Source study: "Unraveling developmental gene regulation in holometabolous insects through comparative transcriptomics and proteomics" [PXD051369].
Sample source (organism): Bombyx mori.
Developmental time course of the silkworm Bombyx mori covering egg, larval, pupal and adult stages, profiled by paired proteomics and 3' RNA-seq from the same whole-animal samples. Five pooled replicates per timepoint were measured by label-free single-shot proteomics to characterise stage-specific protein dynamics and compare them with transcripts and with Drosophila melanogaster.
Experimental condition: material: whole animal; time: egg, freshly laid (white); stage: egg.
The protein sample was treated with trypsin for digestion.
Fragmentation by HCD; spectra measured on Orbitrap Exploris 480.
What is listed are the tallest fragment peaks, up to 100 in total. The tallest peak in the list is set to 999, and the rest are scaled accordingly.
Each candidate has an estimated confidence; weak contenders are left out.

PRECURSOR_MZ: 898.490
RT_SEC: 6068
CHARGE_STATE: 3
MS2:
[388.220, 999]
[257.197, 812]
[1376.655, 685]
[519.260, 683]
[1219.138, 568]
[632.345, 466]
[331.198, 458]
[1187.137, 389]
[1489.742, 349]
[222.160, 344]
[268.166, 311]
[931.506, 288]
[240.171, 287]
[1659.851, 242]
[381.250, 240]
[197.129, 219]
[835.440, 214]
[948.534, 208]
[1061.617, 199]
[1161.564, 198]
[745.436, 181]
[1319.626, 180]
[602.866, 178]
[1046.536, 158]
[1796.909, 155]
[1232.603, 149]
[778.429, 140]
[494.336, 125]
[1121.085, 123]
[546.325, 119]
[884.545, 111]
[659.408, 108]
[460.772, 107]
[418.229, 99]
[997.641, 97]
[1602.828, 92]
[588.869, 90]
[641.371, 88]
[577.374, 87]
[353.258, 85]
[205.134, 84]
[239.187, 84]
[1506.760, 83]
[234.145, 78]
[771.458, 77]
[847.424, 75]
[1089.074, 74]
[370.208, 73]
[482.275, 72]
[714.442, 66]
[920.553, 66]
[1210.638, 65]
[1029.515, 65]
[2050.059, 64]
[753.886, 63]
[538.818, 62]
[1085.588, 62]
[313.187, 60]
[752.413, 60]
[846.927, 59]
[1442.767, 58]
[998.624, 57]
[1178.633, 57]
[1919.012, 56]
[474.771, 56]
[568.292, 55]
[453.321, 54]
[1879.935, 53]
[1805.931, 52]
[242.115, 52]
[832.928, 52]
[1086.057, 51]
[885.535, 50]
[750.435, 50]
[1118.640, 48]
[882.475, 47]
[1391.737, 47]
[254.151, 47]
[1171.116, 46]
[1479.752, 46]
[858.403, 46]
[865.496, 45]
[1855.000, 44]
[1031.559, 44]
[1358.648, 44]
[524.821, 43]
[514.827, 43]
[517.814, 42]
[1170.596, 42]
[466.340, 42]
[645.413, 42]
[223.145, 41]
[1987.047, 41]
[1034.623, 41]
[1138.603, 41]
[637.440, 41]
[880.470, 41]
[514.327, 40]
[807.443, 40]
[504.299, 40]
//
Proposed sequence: KKPVALLM(ox)HGLLGSADDWLLMGPSK
Reliability: 99%
Theoretical neutral mass: 2692.4445 Da
Backbone bonds with an ion: 19 of 24
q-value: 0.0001
Species: Bombyx mori
Measured neutral mass: 2692.448 Da
Fragment annotation:
ion	m/z
y2	234.145
y3	331.198
y4	388.220
y5	519.260
y6	632.345
y7	745.436
y8	931.506
y9	1046.536
y10	1161.564
y11	1232.603
y12	1319.626
y13	1376.655
y14	1489.742
y15	1602.828
y16	1659.851
y17	1796.909
y21++	1121.085
y23++	1219.138
b2	257.197
b4	453.321
b6	637.440
b9	1034.623
b9++	517.814
b10++	546.325
b11++	602.866
b12++	659.408
b19++	1031.559
y3-H2O	313.187
y4-H2O	370.208
y9-NH3	1029.515
y13-H2O	1358.648
y18-CH4SO	1879.935
y21-CH4SO++	1089.074
y23-CH4SO++	1187.137
b2-H2O	239.187
b2-NH3	240.171
internal-PV	197.129
internal-GPS	242.115
internal-PVA	268.166
internal-PVAL	381.250
internal-PVALL	494.336
internal-PVALLM(ox)	641.371